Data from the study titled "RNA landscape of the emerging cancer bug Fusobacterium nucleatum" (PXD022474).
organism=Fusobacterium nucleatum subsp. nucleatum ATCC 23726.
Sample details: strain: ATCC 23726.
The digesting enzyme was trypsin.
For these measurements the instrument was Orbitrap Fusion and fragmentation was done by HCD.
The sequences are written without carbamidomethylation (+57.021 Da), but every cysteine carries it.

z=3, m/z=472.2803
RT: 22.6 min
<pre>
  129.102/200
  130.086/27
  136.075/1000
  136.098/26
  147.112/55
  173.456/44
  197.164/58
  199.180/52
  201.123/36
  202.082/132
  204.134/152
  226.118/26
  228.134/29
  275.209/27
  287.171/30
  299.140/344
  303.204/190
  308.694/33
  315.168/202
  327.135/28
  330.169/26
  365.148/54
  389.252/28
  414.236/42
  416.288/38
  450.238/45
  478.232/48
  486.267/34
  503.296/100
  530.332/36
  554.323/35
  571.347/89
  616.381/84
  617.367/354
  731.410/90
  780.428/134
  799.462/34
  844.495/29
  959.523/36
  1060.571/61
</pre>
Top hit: KIITDLDLNNKK, probability 0.50; or KLITDLDLNNKK, probability 0.50
Marked peaks, taking the likeliest candidate: 129.102 is y1-H2O, 503.296 is y4, 731.410 is y6, 571.347 is b5, 616.381 is y5, 1060.571 is y9, 147.112 is y1, 414.236 is y7-NH3^2+, 959.523 is y8, 554.323 is b5-NH3, 486.267 is y4-NH3, 799.462 is b7, 308.694 is y5^2+, 844.495 is y7, 389.252 is y3, 130.086 is y1-NH3, 275.209 is y2